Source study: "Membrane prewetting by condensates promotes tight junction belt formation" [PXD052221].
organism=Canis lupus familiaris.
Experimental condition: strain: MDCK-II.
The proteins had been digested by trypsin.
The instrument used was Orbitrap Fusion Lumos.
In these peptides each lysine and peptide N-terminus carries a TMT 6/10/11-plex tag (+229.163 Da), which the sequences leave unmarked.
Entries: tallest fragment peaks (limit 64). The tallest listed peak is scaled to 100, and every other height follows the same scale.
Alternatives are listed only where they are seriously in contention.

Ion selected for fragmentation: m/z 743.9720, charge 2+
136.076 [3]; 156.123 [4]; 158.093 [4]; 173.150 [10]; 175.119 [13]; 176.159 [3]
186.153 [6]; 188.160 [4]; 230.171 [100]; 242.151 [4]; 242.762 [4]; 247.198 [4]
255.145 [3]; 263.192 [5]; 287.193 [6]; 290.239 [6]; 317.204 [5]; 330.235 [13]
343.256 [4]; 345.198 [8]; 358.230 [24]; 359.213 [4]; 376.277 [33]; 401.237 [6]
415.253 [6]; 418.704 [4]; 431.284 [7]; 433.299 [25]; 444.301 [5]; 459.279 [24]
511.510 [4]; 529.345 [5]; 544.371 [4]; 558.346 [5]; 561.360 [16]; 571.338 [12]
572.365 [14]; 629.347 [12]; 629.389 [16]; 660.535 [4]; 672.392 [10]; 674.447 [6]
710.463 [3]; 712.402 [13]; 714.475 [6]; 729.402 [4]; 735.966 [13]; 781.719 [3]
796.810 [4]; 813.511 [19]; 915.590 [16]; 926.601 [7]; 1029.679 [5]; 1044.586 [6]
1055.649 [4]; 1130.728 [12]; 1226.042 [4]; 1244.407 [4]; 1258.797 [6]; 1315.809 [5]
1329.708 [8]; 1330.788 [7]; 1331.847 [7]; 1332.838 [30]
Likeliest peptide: QTIGLALQGK, probability 99%
Formula: C61[13C]8H121N15[15N]2O18 | Calculated monoisotopic mass: 1485.9285 Da | Mass error: +0.7 ppm | Matched intensity: 51% | Cleavages seen: 8 of 9 | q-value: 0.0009 | Protein: ATP-dependent RNA helicase (DDX10, A0A8C0NXQ0) | Organism: Canis lupus | Neutral mass: 1485.929 Da
Peak labels: 230.17 is tag ion, 376.28 is y(1), 433.30 is y(2), 358.23 is b(1), 459.28 is b(2), 813.51 is b(6), 629.39 is b(4), 915.59 is y(7), 561.36 is y(3), 572.37 is b(3), 330.24 is a(1), 926.60 is b(7), 431.28 is a(2), 674.45 is y(4), 544.37 is a(3), 242.15 is int GLA